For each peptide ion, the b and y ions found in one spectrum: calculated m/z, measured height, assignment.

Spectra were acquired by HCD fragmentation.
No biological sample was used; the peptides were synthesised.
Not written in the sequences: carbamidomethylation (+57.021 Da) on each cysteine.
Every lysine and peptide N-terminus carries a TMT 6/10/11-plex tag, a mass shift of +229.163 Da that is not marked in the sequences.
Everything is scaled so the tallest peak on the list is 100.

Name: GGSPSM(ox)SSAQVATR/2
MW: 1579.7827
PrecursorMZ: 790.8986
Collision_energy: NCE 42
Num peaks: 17
175.119 77 y1
276.167 12 y2
287.192 30 b1
344.213 38 b2
347.204 18 y3
431.245 100 b3
446.272 10 y4
528.298 2 b4
574.331 8 y5
615.330 38 b5
645.368 20 y6
732.400 45 y7
762.365 8 b6
819.432 30 y8
849.397 2 b7
1007.467 5 b9
1135.525 2 b10

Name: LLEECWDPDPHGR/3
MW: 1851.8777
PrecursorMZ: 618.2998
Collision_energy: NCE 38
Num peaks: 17
175.119 4 y1
185.103 1 y3^2
232.140 7 y2
233.630 17 y4^2
291.143 1 y5^2
339.670 10 y6^2
343.254 11 b1
369.199 6 y3
456.338 14 b2
466.252 100 y4
581.279 4 y5
585.381 20 b3
678.332 24 y6
714.424 21 b4
793.359 3 y7
874.454 12 b5
1175.560 4 b7

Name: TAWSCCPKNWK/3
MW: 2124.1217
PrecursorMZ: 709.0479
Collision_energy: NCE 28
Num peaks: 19
331.218 60 b1
376.276 67 y1
402.255 69 b2
562.355 39 y2
565.858 100 y5^2
588.334 42 b3
645.873 39 y6^2
675.366 30 b4
676.398 58 y3
725.373 48 b8^2
725.889 75 y7^2
769.405 85 y8^2
782.394 50 b9^2
835.397 14 b5
862.444 91 y9^2
875.434 24 b10^2
897.963 96 y10^2
995.428 23 b6
1130.709 21 y5

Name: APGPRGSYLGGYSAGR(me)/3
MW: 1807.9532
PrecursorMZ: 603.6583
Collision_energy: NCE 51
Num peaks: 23
189.135 63 y1
246.156 14 y2
301.207 90 b1
317.193 14 y3
354.721 3 b5^2
383.232 6 b6^2
398.260 13 b2
404.225 15 y4
426.748 6 b7^2
455.282 100 b3
508.280 18 b8^2
552.334 1 b4
564.822 4 b9^2
567.289 5 y5
593.333 7 b10^2
621.843 9 b11^2
624.310 9 y6
681.331 33 y7
794.416 15 y8
957.479 6 y9
1044.511 4 y10
1101.532 17 y11
1242.679 1 b11

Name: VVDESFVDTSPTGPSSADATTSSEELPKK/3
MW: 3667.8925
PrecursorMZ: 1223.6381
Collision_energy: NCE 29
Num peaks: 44
329.239 5 b1
376.276 5 y1
415.797 8 y3^2
428.307 3 b2
472.339 5 y4^2
536.860 3 y5^2
543.334 10 b3
601.381 1 y6^2
644.897 2 y7^2
672.377 4 b4
688.414 2 y8^2
733.534 1 y2
738.937 3 y9^2
759.409 6 b5
789.461 4 y10^2
824.980 12 y11^2
830.586 22 y3
882.493 3 y12^2
906.477 11 b6
918.012 2 y13^2
943.670 6 y4
961.528 3 y14^2
1005.545 13 b7
1053.570 5 y16^2
1072.713 4 y5
1082.081 8 y17^2
1120.572 17 b8
1132.605 2 y18^2
1181.131 18 y19^2
1221.620 8 b9
1224.647 100 y20^2
1275.171 7 y21^2
1288.788 6 y7
1308.652 19 b10
1332.684 4 y22^2
1375.820 6 y8
1382.219 2 y23^2
1476.867 6 y9
1506.753 5 b12
1563.790 6 y26^2
1577.915 4 y10
1648.952 2 y11
1747.859 1 b15
1763.979 3 y12

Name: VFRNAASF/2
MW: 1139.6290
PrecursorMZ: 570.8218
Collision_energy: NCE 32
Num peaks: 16
166.086 53 y1
253.118 68 y2
324.155 3 y3
329.239 35 b1
373.729 36 b4^2
409.248 26 b5^2
444.766 51 b6^2
476.307 14 b2
488.282 100 b7^2
632.408 6 b3
665.337 10 y6
746.451 3 b4
812.405 45 y7
817.488 4 b5
888.525 17 b6
975.557 7 b7

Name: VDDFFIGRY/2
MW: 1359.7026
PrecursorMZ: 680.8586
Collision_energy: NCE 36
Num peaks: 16
182.081 8 y1
329.239 15 b1
338.182 4 y2
395.204 8 y3
444.266 33 b2
508.288 7 y4
559.292 100 b3
590.322 16 b8^2
655.356 7 y5
706.361 64 b4
802.425 85 y6
853.429 80 b5
917.452 40 y7
966.513 21 b6
1023.535 16 b7
1032.479 23 y8

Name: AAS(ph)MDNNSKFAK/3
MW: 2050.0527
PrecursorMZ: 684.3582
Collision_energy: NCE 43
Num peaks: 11
301.207 100 b1
372.244 50 b2
376.276 87 y1
447.313 62 y2
476.323 16 y4^2
519.839 23 y5^2
576.861 11 y6^2
594.381 62 y3
633.882 38 y7^2
691.396 4 y8^2
756.916 10 y9^2

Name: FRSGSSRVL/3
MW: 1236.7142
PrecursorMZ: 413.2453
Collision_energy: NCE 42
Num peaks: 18
132.102 44 y1
231.170 29 y2
267.173 85 b2^2
310.690 10 b3^2
339.200 11 b4^2
377.239 100 b1
382.716 29 b5^2
387.271 20 y3
426.232 51 b6^2
431.249 9 y8^2
474.303 58 y4
504.283 3 b7^2
561.336 50 y5
618.357 65 y6
620.372 5 b3
705.389 72 y7
764.425 4 b5
851.457 18 b6

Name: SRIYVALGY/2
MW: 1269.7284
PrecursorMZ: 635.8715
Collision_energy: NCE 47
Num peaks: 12
182.081 100 y1
239.103 36 y2
317.202 11 b1
375.229 64 b4^2
424.763 31 b5^2
460.282 23 b6^2
473.303 34 b2
586.387 10 b3
749.451 56 b4
848.519 46 b5
919.556 23 b6
954.541 5 y8

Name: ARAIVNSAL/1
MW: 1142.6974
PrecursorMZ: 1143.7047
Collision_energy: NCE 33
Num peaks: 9
301.207 34 b1
457.308 100 b2
528.346 34 b3
641.430 32 b4
740.498 38 b5
843.505 21 y8
854.541 45 b6
941.573 40 b7
1012.610 72 b8

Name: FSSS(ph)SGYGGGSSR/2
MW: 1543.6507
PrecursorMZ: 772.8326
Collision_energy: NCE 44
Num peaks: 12
175.119 100 y1
262.151 22 y2
349.183 5 y3
377.239 76 b1
406.204 10 y4
463.226 11 y5
464.271 52 b2
520.247 21 y6
551.303 19 b3
683.311 9 y7
740.332 15 y8
827.364 15 y9

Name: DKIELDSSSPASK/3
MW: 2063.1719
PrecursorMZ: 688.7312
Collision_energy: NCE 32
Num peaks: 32
316.202 36 y4^2
345.197 13 b1
351.731 7 b2^2
359.718 6 y5^2
376.276 13 y1
408.273 9 b3^2
463.308 28 y2
472.794 42 b4^2
529.337 17 b5^2
534.345 20 y3
586.850 100 b6^2
630.366 25 b7^2
631.398 89 y4
673.882 31 b8^2
717.398 44 b9^2
718.430 32 y5
765.924 1 b10^2
801.443 5 b11^2
805.462 10 y6
815.539 2 b3
844.959 2 b12^2
860.498 6 y12^2
892.494 26 y7
944.582 4 b4
1007.521 7 y8
1057.666 1 b5
1120.605 5 y9
1172.693 4 b6
1249.647 2 y10
1259.725 2 b7
1346.757 2 b8
1433.789 3 b9